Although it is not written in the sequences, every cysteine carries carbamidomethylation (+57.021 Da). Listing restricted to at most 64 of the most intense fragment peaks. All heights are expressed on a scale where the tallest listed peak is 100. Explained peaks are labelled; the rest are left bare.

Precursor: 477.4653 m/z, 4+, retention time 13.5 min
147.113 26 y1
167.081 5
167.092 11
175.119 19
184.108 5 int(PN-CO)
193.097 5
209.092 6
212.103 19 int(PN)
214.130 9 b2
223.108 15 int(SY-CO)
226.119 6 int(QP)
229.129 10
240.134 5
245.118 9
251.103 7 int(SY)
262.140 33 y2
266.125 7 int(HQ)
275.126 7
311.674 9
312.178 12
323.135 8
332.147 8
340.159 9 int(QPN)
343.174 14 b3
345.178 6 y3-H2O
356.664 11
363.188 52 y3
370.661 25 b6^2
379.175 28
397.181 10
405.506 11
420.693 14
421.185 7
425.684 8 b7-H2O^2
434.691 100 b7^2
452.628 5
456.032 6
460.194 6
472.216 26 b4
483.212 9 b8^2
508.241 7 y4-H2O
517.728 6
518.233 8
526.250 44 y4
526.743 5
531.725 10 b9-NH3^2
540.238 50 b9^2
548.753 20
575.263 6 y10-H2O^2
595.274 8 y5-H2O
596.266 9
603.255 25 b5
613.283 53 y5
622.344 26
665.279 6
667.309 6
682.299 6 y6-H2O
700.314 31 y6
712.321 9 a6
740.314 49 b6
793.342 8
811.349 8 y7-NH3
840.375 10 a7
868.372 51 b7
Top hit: RGEEMHQPNQSSYTDK
ID confidence: confident, 99%
Intensity explained: 71%; Backbone bonds with an ion: 14 of 15; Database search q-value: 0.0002

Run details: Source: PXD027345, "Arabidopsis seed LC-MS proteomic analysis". Biological source: Arabidopsis thaliana. Sample conditions: strain: Columbia-0; material: germinating seeds; genotype: wild type; extract: total protein, chloroform/methanol precipitation, tryptic digest. Proteins were subjected to digestion with trypsin. The instrument in this experiment was Q Exactive HF; ions were fragmented by HCD.